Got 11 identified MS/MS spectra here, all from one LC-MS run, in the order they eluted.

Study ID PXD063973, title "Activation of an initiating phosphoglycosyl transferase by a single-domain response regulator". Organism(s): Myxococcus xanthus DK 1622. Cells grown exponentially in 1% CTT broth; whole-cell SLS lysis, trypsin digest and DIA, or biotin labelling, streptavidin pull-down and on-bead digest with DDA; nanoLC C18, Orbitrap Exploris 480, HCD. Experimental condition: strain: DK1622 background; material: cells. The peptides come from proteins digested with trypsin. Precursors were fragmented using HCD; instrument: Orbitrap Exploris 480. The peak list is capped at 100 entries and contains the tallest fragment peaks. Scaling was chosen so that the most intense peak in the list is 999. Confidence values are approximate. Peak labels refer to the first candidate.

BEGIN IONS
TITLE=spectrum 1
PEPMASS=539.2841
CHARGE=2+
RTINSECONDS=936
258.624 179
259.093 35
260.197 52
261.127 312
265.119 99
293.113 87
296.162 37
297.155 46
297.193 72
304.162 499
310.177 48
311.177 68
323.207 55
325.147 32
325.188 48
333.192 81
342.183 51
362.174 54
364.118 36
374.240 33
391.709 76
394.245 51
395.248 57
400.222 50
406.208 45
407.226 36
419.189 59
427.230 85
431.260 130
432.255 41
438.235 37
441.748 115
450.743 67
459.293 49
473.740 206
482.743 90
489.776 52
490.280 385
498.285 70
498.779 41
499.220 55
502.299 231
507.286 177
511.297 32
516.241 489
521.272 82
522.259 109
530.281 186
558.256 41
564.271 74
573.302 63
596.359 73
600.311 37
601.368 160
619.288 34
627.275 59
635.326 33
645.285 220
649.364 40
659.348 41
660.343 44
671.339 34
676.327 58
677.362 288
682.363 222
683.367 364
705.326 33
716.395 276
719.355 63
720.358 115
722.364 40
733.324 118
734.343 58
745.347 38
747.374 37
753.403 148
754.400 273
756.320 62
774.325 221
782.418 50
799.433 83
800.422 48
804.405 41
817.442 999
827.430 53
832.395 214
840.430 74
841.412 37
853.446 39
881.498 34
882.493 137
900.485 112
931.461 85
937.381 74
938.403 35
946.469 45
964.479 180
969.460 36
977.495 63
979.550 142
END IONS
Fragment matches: y2 at 260.197; b2 at 261.127; b3 at 362.174; int. M[+15.9949]TD at 364.118; y3 at 374.240; y8-H2O++ at 400.222; y4 at 431.260; y9-CH4SO++ at 450.743; y9-H2O++ at 473.740; y9++ at 482.743; y5 at 502.299; parent-CH4SO++ at 507.286; parent-H2O++ at 530.281; b5-H2O at 558.256; y6 at 601.368; y7 at 716.395; y8-H2O at 799.433; y8-NH3 at 800.422; y8 at 817.442; y9-CH4SO at 900.485; b9 at 931.461; y9-H2O at 946.469; y9 at 964.479
Potential peptides: {"IM[+15.9949]TDVAGNIK": 0.99}
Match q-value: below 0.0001
Likely also present: NKYTGLYEEPDER, charge 3, m/z 538.59; its peaks: y2 at 304.162; b3 at 406.208; y3 at 419.189; y4 at 516.241; y5 at 645.285; b6 at 677.362; y6 at 774.325; b7 at 840.430

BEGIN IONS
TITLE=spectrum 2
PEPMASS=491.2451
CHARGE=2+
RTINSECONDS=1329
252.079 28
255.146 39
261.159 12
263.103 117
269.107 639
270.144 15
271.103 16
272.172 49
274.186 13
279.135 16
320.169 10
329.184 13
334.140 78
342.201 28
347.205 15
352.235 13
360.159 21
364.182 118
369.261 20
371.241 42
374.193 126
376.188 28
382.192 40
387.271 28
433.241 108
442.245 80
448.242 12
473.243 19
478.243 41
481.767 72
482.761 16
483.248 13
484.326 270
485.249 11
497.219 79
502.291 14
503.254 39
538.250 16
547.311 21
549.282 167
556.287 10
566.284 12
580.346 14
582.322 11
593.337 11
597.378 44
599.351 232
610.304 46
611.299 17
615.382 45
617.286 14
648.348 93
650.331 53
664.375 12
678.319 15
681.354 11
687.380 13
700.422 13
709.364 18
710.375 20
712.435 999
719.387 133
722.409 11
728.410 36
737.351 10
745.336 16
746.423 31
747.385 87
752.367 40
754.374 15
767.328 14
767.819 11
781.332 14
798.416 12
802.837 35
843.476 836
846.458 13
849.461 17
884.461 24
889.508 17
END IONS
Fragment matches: b2 at 263.103; b3 at 334.140; y3 at 347.205; y4 at 478.243; y5 at 549.282; y6 at 648.348; y7 at 719.387
Potential peptides: {"DFAVAMATR": 0.90}
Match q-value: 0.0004
Likely also present: LLDQSAGEIVETAK, charge 3, m/z 491.93; its peaks: b3 at 342.201; y4 at 448.242; y5 at 547.311; y8 at 846.458

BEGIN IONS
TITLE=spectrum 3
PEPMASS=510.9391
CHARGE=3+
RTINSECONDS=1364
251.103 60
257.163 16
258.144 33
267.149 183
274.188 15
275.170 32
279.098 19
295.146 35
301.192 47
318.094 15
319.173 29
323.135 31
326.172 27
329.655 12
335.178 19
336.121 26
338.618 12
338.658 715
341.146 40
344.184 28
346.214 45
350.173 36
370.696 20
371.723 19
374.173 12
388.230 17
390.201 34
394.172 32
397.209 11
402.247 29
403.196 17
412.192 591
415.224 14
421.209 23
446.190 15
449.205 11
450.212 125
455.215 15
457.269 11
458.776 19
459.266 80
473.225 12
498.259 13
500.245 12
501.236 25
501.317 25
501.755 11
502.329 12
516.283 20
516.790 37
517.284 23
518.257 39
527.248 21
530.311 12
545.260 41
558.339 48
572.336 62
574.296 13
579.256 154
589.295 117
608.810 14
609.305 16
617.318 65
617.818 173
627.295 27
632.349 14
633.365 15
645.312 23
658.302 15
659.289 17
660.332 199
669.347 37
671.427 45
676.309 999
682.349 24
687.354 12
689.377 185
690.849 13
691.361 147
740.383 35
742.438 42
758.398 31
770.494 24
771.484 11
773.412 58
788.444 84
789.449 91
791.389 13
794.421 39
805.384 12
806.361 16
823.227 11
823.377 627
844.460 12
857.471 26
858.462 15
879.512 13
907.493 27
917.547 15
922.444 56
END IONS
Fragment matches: y2-H2O at 257.163; y2-NH3 at 258.144; y2 at 275.170; y5++ at 295.146; b3-H2O at 326.172; b3 at 344.184; y3 at 390.201; b4 at 457.269; y4-H2O at 500.245; y4-NH3 at 501.236; y4 at 518.257; y5 at 589.295; y6 at 660.332; b6-H2O at 669.347; b6 at 687.354; b7-H2O at 740.383; b7 at 758.398; y7 at 773.412; y8 at 844.460
Potential peptides: {"ITELETALAAQDQK": 0.90}
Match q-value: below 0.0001
Likely also present: VVFPEMSGR, charge 2, m/z 511.26; its peaks: y3 at 319.173; b3 at 346.214; y4 at 450.212; y5 at 579.256; y6 at 676.309; y7 at 823.377; y8 at 922.444

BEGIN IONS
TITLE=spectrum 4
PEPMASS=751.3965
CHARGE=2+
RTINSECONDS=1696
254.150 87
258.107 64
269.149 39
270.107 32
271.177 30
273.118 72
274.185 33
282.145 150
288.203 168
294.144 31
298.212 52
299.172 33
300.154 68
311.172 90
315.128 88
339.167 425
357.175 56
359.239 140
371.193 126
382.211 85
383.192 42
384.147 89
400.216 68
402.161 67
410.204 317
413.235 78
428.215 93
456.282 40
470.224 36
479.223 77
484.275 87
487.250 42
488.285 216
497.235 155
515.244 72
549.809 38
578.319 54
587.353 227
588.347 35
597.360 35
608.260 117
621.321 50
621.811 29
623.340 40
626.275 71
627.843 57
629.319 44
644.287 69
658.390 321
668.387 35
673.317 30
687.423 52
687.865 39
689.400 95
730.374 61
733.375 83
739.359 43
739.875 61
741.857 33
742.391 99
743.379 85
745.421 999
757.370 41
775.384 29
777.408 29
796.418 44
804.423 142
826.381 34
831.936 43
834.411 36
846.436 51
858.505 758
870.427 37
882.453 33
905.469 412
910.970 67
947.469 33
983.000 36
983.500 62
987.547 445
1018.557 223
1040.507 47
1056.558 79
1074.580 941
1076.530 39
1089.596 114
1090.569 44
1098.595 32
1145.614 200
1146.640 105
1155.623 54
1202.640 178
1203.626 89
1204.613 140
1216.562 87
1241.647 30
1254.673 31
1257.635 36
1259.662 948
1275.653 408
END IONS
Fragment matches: y2-NH3 at 271.177; int. GGAS at 273.118; b3-H2O at 282.145; y2 at 288.203; int. IGGA at 299.172; b3 at 300.154; b4-H2O at 339.167; b4 at 357.175; y3 at 359.239; int. AVEA at 371.193; b5-H2O at 410.204; b5 at 428.215; a6 at 487.250; y4 at 488.285; b6-H2O at 497.235; b6 at 515.244; y5 at 587.353; y13-H2O++ at 621.321; y13-NH3++ at 621.811; b7-H2O at 626.275; b7 at 644.287; y6 at 658.390; b8-H2O at 739.359; parent-H2O++ at 742.391; y7 at 745.421; b8 at 757.370; b9-H2O at 826.381; y8 at 858.505; y9 at 987.547; y10-H2O at 1056.558; y10 at 1074.580; y11 at 1145.614; y12 at 1202.640; y13-H2O at 1241.647; y13 at 1259.662
Potential peptides: {"EIGGASELSAVEALR": 0.99}
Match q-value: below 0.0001

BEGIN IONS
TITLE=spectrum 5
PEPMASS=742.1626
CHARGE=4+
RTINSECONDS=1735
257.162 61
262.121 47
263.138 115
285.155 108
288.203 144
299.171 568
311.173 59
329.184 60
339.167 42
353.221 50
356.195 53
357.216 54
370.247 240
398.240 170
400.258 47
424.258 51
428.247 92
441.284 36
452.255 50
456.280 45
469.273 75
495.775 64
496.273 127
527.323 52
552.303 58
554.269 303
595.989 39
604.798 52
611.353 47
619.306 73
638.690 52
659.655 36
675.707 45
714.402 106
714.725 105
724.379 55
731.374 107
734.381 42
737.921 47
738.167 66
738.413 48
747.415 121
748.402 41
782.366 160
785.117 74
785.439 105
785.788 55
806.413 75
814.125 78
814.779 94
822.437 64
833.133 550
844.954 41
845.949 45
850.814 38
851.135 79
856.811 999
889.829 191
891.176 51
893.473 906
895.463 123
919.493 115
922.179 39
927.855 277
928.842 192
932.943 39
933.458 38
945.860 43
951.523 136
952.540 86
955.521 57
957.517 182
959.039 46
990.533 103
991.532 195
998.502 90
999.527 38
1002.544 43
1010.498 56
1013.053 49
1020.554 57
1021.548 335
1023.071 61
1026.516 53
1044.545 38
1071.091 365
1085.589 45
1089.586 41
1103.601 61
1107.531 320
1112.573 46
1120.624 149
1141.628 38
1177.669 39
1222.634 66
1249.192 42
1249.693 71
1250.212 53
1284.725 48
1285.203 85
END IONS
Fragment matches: int. QK at 257.162; int. ANV at 285.155; y2 at 288.203; b3 at 299.171; int. AGSL at 329.184; int. ANVA at 356.195; int. GSLV at 357.216; a4 at 370.247; b4 at 398.240; a5 at 441.284; b5-NH3 at 452.255; b5 at 469.273; y16+++ at 595.989; y17+++ at 638.690; y19+++ at 714.402; parent-NH3++++ at 737.921; parent-NH3++++ M+1 at 738.167; parent-NH3++++ M+2 at 738.413; y20+++ at 747.415; y21+++ at 785.117; y22+++ at 814.125; y23+++ at 833.133; y15++ at 844.954; y24+++ at 856.811; y25+++ at 889.829; y16++ at 893.473; y26+++ at 927.855; y27+++ at 951.523; y17++ at 957.517; y8-H2O at 998.502; y18-NH3++ at 1013.053; y18++ at 1021.548; y19++ at 1071.091; y20++ at 1120.624; y23++ at 1249.192; y23++ M+1 at 1249.693; y24++ at 1284.725
Potential peptides: {"LANVAGSLVVQKPGTATVSRDELLEELR": 0.99}
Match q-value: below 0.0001

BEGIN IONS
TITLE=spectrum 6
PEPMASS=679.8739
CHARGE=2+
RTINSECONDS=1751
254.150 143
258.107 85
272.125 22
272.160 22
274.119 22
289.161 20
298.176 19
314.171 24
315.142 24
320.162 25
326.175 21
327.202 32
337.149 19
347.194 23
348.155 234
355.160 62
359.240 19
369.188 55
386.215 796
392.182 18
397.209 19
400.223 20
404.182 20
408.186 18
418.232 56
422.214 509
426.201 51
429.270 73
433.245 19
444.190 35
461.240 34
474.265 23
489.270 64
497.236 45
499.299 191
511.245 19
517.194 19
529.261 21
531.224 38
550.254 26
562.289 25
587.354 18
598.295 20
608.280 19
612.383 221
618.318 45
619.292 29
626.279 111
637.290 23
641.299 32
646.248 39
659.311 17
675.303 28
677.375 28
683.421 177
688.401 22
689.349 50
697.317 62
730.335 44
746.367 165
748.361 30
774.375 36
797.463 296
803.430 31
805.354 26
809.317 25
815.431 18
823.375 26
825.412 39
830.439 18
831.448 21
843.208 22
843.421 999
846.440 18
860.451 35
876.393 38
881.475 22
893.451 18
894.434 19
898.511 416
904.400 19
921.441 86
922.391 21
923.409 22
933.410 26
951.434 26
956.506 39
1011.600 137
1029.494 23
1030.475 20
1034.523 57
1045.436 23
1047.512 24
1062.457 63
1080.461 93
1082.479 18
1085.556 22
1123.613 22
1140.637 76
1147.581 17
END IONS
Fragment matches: y3 at 289.161; int. AEL at 314.171; a3 at 320.162; b3 at 348.155; y4-NH3 at 369.188; y4 at 386.215; a4 at 433.245; b4 at 461.240; y5 at 499.299; b5 at 562.289; y6 at 612.383; y7 at 683.421; b7-NH3 at 730.335; y8 at 797.463; b8-NH3 at 843.421; b8 at 860.451; y9 at 898.511; b9-NH3 at 956.506; y10 at 1011.600; y11-NH3 at 1123.613; y11 at 1140.637
Potential peptides: {"FAELTNALIPGGR": 0.99}
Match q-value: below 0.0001
Likely also present: GTLYDSWQEIPGAEAAEAK, charge 3, m/z 679.33; its peaks: b3 at 272.160; y3 at 347.194; y4 at 418.232; y5 at 489.270; b5 at 550.254; y7 at 689.349; y8 at 746.367; b9 at 1080.461

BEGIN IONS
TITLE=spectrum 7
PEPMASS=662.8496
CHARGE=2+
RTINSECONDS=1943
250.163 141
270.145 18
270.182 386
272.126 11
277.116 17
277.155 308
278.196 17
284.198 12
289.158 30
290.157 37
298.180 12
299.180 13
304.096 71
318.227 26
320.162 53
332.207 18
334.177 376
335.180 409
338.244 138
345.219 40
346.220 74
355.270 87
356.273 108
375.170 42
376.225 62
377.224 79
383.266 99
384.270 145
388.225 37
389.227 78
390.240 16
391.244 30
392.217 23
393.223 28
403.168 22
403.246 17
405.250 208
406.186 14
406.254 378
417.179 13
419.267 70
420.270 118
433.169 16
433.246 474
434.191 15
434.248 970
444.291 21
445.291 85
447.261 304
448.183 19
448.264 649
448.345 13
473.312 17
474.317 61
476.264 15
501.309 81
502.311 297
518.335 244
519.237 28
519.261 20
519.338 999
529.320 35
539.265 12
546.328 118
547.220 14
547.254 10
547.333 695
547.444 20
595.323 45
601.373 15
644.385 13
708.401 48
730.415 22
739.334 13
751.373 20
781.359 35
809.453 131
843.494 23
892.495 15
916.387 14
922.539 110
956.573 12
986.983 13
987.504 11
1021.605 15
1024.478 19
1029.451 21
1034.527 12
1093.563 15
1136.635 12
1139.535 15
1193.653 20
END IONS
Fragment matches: b3 at 304.096; a4 at 375.170; b4 at 403.168; y4-H2O at 476.264; y5 at 595.323; y6 at 708.401; y7 at 809.453; y8 at 922.539; y9 at 1021.605; y10 at 1136.635; y11 at 1193.653
Potential peptides: {"MGDVLTITAFTR": 0.90}
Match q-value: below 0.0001

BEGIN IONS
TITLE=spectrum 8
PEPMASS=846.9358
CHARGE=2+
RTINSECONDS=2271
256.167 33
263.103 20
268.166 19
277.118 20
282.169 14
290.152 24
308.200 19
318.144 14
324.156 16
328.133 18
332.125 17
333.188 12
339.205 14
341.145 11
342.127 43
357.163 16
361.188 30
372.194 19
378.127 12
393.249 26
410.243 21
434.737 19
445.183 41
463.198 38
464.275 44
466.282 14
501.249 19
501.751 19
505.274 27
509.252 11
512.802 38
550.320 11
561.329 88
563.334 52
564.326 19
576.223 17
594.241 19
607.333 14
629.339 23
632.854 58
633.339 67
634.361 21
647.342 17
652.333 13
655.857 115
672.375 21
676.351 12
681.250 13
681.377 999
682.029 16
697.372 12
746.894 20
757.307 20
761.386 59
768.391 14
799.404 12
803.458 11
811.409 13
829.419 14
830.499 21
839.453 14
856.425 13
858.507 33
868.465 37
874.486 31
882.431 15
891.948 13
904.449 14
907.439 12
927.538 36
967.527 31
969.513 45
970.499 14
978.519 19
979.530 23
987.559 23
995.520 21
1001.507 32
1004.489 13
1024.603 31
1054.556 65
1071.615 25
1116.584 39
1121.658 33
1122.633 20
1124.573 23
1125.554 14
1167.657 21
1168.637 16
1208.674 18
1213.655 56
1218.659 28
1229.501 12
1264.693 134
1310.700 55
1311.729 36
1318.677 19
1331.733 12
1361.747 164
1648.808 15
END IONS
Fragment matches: int. EF at 277.118; b3 at 332.125; y3 at 393.249; y11++ at 632.854; int. PPLSQE at 652.333; y12-H2O++ at 672.375; y12++ at 681.377; y13++ at 746.894; y7 at 839.453; y8 at 967.527; y9 at 1054.556; y10 at 1167.657; y11 at 1264.693; y12 at 1361.747
Potential peptides: {"EAMPPLSQEFGLFVK": 0.99}
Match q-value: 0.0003

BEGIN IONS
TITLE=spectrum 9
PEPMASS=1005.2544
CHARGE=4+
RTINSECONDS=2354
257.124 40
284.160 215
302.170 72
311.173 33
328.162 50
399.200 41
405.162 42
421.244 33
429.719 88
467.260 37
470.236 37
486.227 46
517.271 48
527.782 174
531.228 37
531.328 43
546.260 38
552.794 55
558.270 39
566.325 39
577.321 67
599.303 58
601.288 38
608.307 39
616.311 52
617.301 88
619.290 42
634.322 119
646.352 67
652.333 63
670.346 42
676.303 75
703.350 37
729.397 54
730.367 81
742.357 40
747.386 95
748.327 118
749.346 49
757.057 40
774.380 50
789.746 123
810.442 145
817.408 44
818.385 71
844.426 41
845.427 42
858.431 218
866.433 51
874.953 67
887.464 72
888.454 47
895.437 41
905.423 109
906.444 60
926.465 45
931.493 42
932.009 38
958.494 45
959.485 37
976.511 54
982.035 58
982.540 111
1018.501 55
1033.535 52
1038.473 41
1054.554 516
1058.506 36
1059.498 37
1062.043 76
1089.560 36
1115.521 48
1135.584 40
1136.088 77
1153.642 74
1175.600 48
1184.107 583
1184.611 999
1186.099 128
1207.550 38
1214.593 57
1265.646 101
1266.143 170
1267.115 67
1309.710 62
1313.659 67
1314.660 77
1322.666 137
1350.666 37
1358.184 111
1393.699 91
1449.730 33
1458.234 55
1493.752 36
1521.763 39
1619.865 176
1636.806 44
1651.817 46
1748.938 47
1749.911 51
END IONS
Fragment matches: int. GAQ at 257.124; b3-H2O at 284.160; b3 at 302.170; int. PNV at 311.173; int. AGAQ at 328.162; int. PFC[+57.0215] at 405.162; y7++ at 429.719; int. PNVGV at 467.260; y9++ at 527.782; y4 at 531.328; b5-NH3 at 546.260; y10++ at 577.321; b6-H2O at 616.311; b6-NH3 at 617.301; int. PFC[+57.0215]TI at 619.290; b6 at 634.322; y5 at 646.352; b7-H2O at 729.397; b7-NH3 at 730.367; y21+++ at 789.746; y15++ at 810.442; b8-NH3 at 817.408; y7 at 858.431; y16++ at 874.953; b9-H2O at 887.464; b9-NH3 at 888.454; y17++ at 931.493; b10-H2O at 958.494; b10-NH3 at 959.485; b10 at 976.511; y18++ at 982.035; y18++ M+1 at 982.540; b11 at 1033.535; y9 at 1054.554; y19++ at 1062.043; y20++ at 1135.584; y20++ M+1 at 1136.088; y10 at 1153.642; y21-NH3++ at 1175.600; y21++ at 1184.107; y21++ M+1 at 1184.611; y22++ at 1265.646; y22++ M+1 at 1266.143; y12 at 1309.710; y23-H2O++ at 1313.659; y23++ at 1322.666; y24++ at 1358.184; y25++ at 1393.699; y28++ at 1521.763; y15 at 1619.865; b17 at 1651.817; y16 at 1748.938
Potential peptides: {"STLFNALSAAGAQAANYPFC[+57.0215]TIEPNVGVVPVPDDRLDK": 0.99}
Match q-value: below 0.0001

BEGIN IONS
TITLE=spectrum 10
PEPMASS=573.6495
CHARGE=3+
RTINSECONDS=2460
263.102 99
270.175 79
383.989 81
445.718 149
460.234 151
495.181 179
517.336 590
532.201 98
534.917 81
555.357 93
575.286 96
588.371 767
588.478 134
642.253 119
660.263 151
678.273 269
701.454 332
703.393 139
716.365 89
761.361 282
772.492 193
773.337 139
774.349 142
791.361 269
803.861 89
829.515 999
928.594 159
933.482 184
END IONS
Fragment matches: y5 at 517.336; y6 at 588.371; b6-H2O at 660.263; b6 at 678.273; y7 at 701.454; y8 at 772.492; b7 at 791.361; y9 at 829.515
Potential peptides: {"EQEGSFLVGALAGLVTK": 0.90}
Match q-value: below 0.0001

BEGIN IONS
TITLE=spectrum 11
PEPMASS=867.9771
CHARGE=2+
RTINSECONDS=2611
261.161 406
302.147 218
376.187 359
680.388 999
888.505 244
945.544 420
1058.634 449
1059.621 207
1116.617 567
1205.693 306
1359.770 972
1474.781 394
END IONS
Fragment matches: b2 at 261.161; b3 at 376.187; y12++ at 680.388; y8 at 945.544; y9 at 1058.634; y10 at 1205.693; y12 at 1359.770; y13 at 1474.781
Potential peptides: {"LFDPGFLQFVVLDPK": 0.90}
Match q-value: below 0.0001